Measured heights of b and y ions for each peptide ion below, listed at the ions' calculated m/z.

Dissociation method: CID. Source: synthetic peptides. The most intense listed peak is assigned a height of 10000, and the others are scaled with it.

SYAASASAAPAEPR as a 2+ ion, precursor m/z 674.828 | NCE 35
Peak: 251.103 / 200 b2; Peak: 272.172 / 1100 y2; Peak: 322.140 / 300 b3; Peak: 393.177 / 300 b4
Peak: 401.214 / 200 y3; Peak: 480.209 / 200 b5; Peak: 549.781 / 300 y12++; Peak: 551.246 / 900 b6
Peak: 569.304 / 10000 y5; Peak: 638.278 / 700 b7; Peak: 640.341 / 5000 y6; Peak: 709.315 / 1400 b8
Peak: 711.378 / 1801 y7; Peak: 780.352 / 3799 b9; Peak: 798.410 / 3101 y8; Peak: 869.448 / 1100 y9
Peak: 948.442 / 300 b11; Peak: 956.480 / 1000 y10; Peak: 1027.517 / 300 y11; Peak: 1077.485 / 1400 b12
Peak: 1098.554 / 100 y12

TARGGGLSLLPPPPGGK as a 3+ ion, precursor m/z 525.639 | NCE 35
Peak: 325.187 / 6602 y7++; Peak: 381.729 / 500 y8++; Peak: 407.233 / 1801 b9++; Peak: 455.261 / 3401 y5
Peak: 463.775 / 10000 b10++; Peak: 512.301 / 600 b11++; Peak: 552.314 / 400 y6; Peak: 649.367 / 9600 y7
Peak: 762.451 / 200 y8; Peak: 813.458 / 1100 b9; Peak: 926.542 / 1899 b10

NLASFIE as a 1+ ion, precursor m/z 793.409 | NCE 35
Peak: 228.134 / 100 b2; Peak: 261.145 / 500 y2; Peak: 299.171 / 600 b3; Peak: 386.203 / 600 b4
Peak: 408.213 / 200 y3; Peak: 495.245 / 1000 y4; Peak: 533.272 / 2300 b5; Peak: 566.282 / 1000 y5
Peak: 646.356 / 10000 b6; Peak: 679.366 / 200 y6

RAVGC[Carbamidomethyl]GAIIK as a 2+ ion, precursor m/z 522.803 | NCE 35
Peak: 260.197 / 2200 y2; Peak: 301.147 / 200 b6++; Peak: 327.214 / 200 b3; Peak: 336.666 / 1000 b7++
Peak: 373.281 / 500 y3; Peak: 384.235 / 200 b4; Peak: 393.208 / 500 b8++; Peak: 444.318 / 200 y4
Peak: 449.750 / 200 b9++; Peak: 501.340 / 400 y5; Peak: 544.266 / 200 b5; Peak: 601.287 / 700 b6
Peak: 672.325 / 4700 b7; Peak: 718.392 / 300 y7; Peak: 785.409 / 10000 b8; Peak: 817.460 / 200 y8
Peak: 888.497 / 400 y9; Peak: 898.493 / 5298 b9

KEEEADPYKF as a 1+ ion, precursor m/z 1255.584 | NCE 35
Peak: 516.230 / 100 b4; Peak: 554.297 / 1700 y4; Peak: 587.267 / 300 b5; Peak: 669.324 / 300 y5
Peak: 702.294 / 10000 b6; Peak: 740.361 / 500 y6; Peak: 869.404 / 500 y7; Peak: 962.410 / 2100 b8
Peak: 998.447 / 1000 y8; Peak: 1090.505 / 4500 b9; Peak: 1127.489 / 600 y9

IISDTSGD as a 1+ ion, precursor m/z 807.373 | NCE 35
Peak: 278.098 / 500 y3; Peak: 314.207 / 200 b3; Peak: 379.146 / 1200 y4; Peak: 429.234 / 1300 b4
Peak: 494.173 / 1500 y5; Peak: 530.282 / 4600 b5; Peak: 581.205 / 10000 y6; Peak: 617.314 / 3999 b6
Peak: 674.336 / 3799 b7; Peak: 694.289 / 500 y7

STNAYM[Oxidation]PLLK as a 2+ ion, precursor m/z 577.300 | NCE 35
Peak: 189.087 / 600 b2; Peak: 260.197 / 500 y2; Peak: 303.130 / 800 b3; Peak: 373.281 / 200 y3
Peak: 374.167 / 4199 b4; Peak: 426.238 / 200 y7++; Peak: 470.334 / 4600 y4; Peak: 483.260 / 8799 y8++
Peak: 533.784 / 800 y9++; Peak: 537.230 / 1400 b5; Peak: 617.369 / 3201 y5; Peak: 684.266 / 1801 b6
Peak: 780.432 / 10000 y6; Peak: 781.319 / 3101 b7; Peak: 851.470 / 2500 y7; Peak: 894.403 / 600 b8
Peak: 965.512 / 2900 y8; Peak: 1007.487 / 2000 b9

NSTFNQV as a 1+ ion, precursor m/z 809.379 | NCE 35
Peak: 246.145 / 208 y2; Peak: 303.130 / 208 b3; Peak: 360.188 / 2291 y3; Peak: 450.198 / 417 b4
Peak: 507.256 / 1146 y4; Peak: 564.241 / 3958 b5; Peak: 692.300 / 10000 b6